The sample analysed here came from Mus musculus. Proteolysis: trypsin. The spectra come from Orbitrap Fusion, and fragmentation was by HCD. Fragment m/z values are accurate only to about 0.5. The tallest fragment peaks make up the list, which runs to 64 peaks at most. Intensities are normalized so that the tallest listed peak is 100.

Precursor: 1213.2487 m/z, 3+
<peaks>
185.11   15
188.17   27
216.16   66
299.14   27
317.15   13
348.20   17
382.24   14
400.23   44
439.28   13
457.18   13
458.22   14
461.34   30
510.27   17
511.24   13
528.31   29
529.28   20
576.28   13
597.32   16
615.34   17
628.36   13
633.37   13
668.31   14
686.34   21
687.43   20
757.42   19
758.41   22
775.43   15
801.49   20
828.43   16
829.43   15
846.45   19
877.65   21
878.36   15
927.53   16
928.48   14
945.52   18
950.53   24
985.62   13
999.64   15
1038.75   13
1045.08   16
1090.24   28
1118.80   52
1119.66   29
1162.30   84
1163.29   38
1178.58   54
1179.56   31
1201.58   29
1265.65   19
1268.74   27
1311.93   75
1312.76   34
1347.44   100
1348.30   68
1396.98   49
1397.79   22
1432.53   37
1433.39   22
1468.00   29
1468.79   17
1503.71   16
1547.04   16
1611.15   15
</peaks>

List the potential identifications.
#1 NTTTGASAAAVASLVSGPLSHSASFSSPMGSTEDLNSK (prob. 0.99)

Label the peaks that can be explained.
  188.17 a2
  216.16 b2
  299.14 b3-H2O
  317.15 b3
  348.20 y3
  400.23 b4-H2O
  457.18 b5-H2O
  458.22 b5-NH3
  461.34 y4
  528.31 b6-H2O
  576.28 y5
  615.34 b7-H2O
  633.37 b7
  686.34 b8-H2O
  757.42 b9-H2O
  758.41 b9-NH3
  775.43 b9
  828.43 b10-H2O
  846.45 b10
  927.53 b11-H2O
  945.52 b11
  950.53 y9
  1090.24 y21++
  1118.80 y22++
  1162.30 y23++
  1178.58 y11
  1179.56 y11 isotope
  1265.65 y12
  1311.93 y26++
  1347.44 y27++
  1396.98 y28++
  1432.53 y29++
  1468.00 y30++
  1503.71 y31++
  1547.04 y32++
  1611.15 y34++

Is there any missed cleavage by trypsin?
Count: 0.

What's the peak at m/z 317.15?
m/z 317.15 is due to b3, that is, the first 3 residues (NTT), charge 1+.

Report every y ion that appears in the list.
y3, y4, y5, y9, y11, y12, y21, y22, y23, y26, y27, y28, y29, y30, y31, y32 and y34.